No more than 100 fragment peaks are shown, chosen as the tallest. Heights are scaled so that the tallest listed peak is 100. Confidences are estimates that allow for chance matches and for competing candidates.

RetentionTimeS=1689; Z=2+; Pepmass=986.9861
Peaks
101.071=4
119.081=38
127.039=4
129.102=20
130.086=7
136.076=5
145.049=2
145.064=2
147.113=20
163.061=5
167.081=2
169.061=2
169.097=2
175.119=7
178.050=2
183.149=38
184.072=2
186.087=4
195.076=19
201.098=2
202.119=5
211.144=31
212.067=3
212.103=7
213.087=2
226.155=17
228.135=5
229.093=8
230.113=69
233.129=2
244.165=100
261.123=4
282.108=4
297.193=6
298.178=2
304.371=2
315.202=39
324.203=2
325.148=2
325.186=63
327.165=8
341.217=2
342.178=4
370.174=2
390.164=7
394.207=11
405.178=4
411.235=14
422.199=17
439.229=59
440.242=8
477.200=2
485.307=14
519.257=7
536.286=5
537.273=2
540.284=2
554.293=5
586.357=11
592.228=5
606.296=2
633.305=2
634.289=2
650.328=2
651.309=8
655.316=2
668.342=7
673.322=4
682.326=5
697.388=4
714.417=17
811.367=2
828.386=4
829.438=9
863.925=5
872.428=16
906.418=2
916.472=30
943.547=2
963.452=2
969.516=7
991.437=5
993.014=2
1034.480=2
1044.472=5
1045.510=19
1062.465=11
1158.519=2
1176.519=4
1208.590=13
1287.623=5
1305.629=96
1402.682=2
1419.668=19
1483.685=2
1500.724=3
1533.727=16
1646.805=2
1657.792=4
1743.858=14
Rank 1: TQPLNNPYESDQTGLAPK
Estimated confidence: 99%
PTMs: none | Formula: C85H133N23O31 | Theoretical neutral mass: 1971.9538 Da | Error: +2.0 ppm | Share of listed intensity explained: 78% | Bonds covered: 15 of 17 | Observed mass: 1971.958 Da
Explained peaks: 101.071 = imm. Q; 129.102 = y1-H2O; 130.086 = y1-NH3; 136.076 = imm. Y; 147.113 = y1; 169.097 = internal AP; 183.149 = internal PL-CO; 201.098 = internal NN-CO; 202.119 = a2; 211.144 = internal PL; 212.103 = b2-H2O; 213.087 = b2-NH3; 226.155 = y2-H2O; 228.135 = internal LN; 229.093 = internal NN; 230.113 = b2; 233.129 = internal PY-CO; 244.165 = y2; 261.123 = internal PY; 297.193 = y3-H2O; 298.178 = y3-NH3; 315.202 = y3; 325.186 = internal PLN; 327.165 = b3; 342.178 = internal LNN; 390.164 = internal PYE; 439.229 = internal PLNN; 440.242 = b4; 477.200 = internal PYES; 485.307 = y5; 536.286 = b5-H2O; 537.273 = b5-NH3; 554.293 = b5; 586.357 = y6; 592.228 = internal PYESD; 650.328 = b6-H2O; 651.309 = b6-NH3; 668.342 = b6; 697.388 = y7-NH3; 714.417 = y7; 829.438 = y8; 863.925 = y16-NH3++; 872.428 = y16++; 916.472 = y9; 1045.510 = y10; 1208.590 = y11; 1287.623 = y12-H2O; 1305.629 = y12; 1419.668 = y13; 1533.727 = y14; 1646.805 = y15; 1743.858 = y16

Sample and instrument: This sample is of Prorocentrum donghaiense origin. Recorded for this sample: material: cells (field phytoplankton); setting: coastal sea, dinoflagellate bloom area; extract: tryptic peptides, high-pH reversed-phase fraction. Proteins were subjected to digestion with trypsin. For these measurements the instrument was Q Exactive HF and fragmentation was done by HCD.